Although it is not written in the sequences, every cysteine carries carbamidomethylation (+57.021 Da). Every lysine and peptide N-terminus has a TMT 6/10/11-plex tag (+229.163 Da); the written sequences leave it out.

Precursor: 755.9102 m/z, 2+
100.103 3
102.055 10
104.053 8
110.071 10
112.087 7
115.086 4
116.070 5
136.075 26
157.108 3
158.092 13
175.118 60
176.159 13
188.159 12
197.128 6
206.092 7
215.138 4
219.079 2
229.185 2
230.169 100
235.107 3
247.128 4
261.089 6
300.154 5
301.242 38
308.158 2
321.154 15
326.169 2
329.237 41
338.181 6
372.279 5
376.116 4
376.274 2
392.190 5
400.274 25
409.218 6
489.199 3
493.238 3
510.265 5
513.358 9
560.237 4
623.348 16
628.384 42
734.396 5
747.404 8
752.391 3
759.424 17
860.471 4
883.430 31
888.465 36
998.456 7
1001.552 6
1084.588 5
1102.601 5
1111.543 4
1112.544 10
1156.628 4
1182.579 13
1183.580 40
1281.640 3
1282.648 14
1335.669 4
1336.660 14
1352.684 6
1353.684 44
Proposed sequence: VALDMEITAYR (confidence 0.99)
Mods: only the fixed ones
Formula: C64[13C]4H112N15[15N]O20S
Monoisotopic mass: 1509.8064 Da
Error: -0.4 ppm
Explained intensity: 73%
Backbone bonds with an ion: 10 of 10
Protein match: Lamin (NEMVEDRAFT_v1g170348, A7SGD1)
Protein positions: 379-389
Protein's organism: Nematostella vectensis
Measured neutral mass: 1509.806 Da
Residues the ladder does not order: none
Annotation: imm E (102.055), imm M (104.053), imm R-NH3 (112.087), imm Y (136.075), y1-H2O (157.108), y1-NH3 (158.092), y1 (175.118), internal-IT-H2O (197.128), internal-IT (215.138), intact tag (230.169), internal-AY (235.107), internal-ME (261.089), internal-ALD (300.154), a1 (301.242), y2-NH3 (321.154), b1 (329.237), y2 (338.181), a2 (372.279), internal-DME (376.116), y3-NH3 (392.190), b2 (400.274), y3 (409.218), internal-LDME (489.199), y4-NH3 (493.238), y4 (510.265), b3 (513.358), y5 (623.348), b4 (628.384), y6 (752.391), b5 (759.424), a6 (860.471), y7 (883.430), b6 (888.465), y8 (998.456), b7 (1001.552), b8-H2O (1084.588), b8 (1102.601), y9 (1111.543), y10 (1182.579)

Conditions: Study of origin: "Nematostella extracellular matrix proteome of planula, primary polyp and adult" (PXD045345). organism=Nematostella vectensis. Conditions of this sample: material: decellularized mesoglea (extracellular matrix). The sample was digested using trypsin. Source instrument: Q Exactive.